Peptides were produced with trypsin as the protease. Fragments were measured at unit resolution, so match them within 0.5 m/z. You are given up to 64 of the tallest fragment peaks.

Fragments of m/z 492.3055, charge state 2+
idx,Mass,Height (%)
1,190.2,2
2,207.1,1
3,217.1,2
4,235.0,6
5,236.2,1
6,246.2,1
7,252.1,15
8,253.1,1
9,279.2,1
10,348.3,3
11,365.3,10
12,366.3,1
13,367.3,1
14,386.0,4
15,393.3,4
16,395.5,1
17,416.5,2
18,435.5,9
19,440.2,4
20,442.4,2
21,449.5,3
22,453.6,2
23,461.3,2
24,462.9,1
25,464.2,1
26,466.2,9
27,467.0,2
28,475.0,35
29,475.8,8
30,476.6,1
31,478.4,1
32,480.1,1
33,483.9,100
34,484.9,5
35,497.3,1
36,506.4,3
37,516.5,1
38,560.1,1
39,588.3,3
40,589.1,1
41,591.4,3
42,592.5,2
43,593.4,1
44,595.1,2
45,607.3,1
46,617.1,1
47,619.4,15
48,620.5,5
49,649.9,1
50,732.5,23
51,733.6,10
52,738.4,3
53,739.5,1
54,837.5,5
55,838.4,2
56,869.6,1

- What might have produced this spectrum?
  NHILLFVK
P(correct): 99%

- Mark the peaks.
  b2-NH3	235.0
b2	252.1
b3-NH3	348.3
b3	365.3
b3 isotope	366.3
y3	393.3
y7^2+	435.5
y4	506.4
b5	591.4
b5 isotope	592.5
y5	619.4
y5 isotope	620.5
y6	732.5
y6 isotope	733.6
b6	738.4
b6 isotope	739.5
b7	837.5
b7 isotope	838.4

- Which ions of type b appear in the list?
  b2, b3, b5, b6 and b7.

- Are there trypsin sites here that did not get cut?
  There are none.